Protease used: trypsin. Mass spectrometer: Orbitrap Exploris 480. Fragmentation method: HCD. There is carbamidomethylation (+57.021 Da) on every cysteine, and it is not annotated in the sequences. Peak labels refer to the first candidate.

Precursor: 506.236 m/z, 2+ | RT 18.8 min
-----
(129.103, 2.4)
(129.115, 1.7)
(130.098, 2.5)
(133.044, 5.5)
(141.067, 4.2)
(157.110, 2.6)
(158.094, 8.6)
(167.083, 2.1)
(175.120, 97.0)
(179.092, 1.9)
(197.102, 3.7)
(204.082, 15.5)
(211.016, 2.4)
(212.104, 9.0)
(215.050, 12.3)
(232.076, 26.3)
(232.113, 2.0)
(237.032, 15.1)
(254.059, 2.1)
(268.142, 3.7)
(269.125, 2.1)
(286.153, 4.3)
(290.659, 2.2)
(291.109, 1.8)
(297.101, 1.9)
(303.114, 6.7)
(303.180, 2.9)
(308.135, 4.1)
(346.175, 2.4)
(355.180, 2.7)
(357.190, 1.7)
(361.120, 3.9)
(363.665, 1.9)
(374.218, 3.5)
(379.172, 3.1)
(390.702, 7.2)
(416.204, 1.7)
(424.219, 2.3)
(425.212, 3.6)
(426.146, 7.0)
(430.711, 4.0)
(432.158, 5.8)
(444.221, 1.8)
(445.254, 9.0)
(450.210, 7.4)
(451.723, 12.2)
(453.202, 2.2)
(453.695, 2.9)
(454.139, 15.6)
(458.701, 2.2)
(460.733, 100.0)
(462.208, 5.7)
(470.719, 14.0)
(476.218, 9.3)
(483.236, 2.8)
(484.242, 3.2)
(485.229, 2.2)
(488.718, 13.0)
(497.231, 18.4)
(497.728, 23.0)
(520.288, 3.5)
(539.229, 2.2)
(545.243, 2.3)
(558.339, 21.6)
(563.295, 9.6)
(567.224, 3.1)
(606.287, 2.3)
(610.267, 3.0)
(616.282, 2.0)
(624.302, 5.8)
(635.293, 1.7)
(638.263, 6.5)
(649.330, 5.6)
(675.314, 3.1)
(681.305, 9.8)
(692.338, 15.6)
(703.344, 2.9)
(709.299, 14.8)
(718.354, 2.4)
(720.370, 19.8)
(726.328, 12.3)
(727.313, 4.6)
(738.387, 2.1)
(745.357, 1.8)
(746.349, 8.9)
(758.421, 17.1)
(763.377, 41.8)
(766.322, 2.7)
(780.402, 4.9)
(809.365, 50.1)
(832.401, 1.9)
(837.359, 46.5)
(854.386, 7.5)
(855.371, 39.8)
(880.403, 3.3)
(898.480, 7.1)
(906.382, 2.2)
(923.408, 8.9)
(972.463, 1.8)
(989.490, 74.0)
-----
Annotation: 175.120 y1, 303.180 y2, 374.218 y3, 445.254 y4, 558.339 y5, 780.402 y7, 390.702 y7²⁺, 470.719 y8²⁺, 232.076 b2, 303.114 b3, 454.139 b4, 567.224 b5, 638.263 b6, 709.299 b7, 837.359 b8, 157.110 y1-H2O, 158.094 y1-NH3, 286.153 y2-NH3, 357.190 y3-NH3, 692.338 y6-NH3, 763.377 y7-NH3, 923.408 y8-NH3, 462.208 y8-NH3²⁺, 204.082 a2, 426.146 a4, 539.229 a5, 610.267 a6, 681.305 a7, 809.365 a8, 497.231 p-H2O²⁺, 497.728 p-NH3²⁺, 129.115 Imm-R, 133.044 Imm-C(cam)
Possible identities: {"ACAEIAAQR with a sodium ion in place of a proton (+21.982 Da) (unlocalised)": "high, 90%"}
Measured neutral mass: 1010.457 Da